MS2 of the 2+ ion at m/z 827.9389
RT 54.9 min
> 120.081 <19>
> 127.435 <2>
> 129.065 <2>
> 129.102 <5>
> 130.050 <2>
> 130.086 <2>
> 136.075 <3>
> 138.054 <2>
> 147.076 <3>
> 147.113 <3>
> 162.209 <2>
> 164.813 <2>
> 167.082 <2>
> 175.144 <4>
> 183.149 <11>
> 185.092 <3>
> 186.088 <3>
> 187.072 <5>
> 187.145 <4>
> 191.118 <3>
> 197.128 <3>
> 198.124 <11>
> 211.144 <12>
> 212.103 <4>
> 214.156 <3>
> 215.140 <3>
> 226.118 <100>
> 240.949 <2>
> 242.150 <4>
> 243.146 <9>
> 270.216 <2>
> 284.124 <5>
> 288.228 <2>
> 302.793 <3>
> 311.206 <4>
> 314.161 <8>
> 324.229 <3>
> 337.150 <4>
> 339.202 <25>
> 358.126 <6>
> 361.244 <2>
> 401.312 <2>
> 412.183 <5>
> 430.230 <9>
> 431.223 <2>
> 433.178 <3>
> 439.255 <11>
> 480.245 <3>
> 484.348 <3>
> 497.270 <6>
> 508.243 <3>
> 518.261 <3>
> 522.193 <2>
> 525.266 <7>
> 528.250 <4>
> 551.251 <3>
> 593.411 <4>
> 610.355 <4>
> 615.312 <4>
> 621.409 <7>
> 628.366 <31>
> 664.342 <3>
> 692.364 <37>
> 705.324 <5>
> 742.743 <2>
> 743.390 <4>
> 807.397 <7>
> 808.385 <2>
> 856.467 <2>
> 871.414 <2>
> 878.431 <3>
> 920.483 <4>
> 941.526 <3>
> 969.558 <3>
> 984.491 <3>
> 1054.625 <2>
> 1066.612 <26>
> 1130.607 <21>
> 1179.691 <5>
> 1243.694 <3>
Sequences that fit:
  GEPQLPLLDPSM(+15.99)TIK - confident, 99%
Modified residues: oxidation on M12
Formula: C73H123N17O24S
Calculated mass: 1653.8648 Da
Bond coverage: 9 of 14
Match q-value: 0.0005
Measured neutral mass: 1653.863 Da
Stretches of unproven order: G1-E2, P6-L7, P10-M12, T13-I14
Fragment assignments: 129.102 [y1-H2O]; 130.086 [y1-NH3]; 147.113 [y1]; 187.072 [b2]; 284.124 [b3]; 361.244 [y3]; 412.183 [b4]; 497.270 [a5]; 508.243 [b5-NH3]; 525.266 [b5]; 628.366 [y6-CH4SO]; 692.364 [y6]; 743.390 [y7-CH4SO]; 807.397 [y7]; 920.483 [y8]; 969.558 [y9-CH4SO]; 1066.612 [y10-CH4SO]; 1130.607 [y10]; 1179.691 [y11-CH4SO]; 1243.694 [y11]

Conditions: Recorded for this sample: material: conidial surface peptides (trypsin shaving); medium: potato dextrose agar. Enzyme: trypsin. Mass spectrometer: Q Exactive HF.